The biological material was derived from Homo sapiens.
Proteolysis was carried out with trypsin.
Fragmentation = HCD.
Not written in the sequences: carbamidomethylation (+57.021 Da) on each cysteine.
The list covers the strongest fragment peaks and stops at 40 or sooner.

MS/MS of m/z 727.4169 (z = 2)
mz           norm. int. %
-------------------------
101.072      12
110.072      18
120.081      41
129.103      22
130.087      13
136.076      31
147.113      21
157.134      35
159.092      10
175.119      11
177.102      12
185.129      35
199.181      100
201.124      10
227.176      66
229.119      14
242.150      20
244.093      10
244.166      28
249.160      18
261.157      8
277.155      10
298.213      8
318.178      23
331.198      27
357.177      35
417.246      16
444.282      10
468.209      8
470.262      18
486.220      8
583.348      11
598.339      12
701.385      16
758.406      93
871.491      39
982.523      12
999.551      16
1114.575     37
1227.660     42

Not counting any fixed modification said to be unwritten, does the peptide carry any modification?
No reportable modification.

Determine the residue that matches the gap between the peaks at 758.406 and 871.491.
gap=113.085; residue=leucine or isoleucine (L/I); residue mass=113.084

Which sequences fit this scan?
LILDQLGGAEISPK
Confidence: 99%
Also possible: nothing close

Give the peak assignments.
101.072 is imm(Q) | 129.103 is y1-H2O | 130.087 is y1-NH3 | 147.113 is y1 | 199.181 is a2 | 201.124 is IS internal | 227.176 is b2 | 229.119 is LD internal | 242.150 is QL internal | 244.093 is DQ internal | 244.166 is y2 | 331.198 is y3 | 357.177 is LDQ internal | 444.282 is y4 | 470.262 is ILDQ internal | 583.348 is b5 | 701.385 is y7 | 758.406 is y8 | 871.491 is y9 | 982.523 is y10-NH3 | 999.551 is y10 | 1114.575 is y11 | 1227.660 is y12

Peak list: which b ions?
b2 and b5.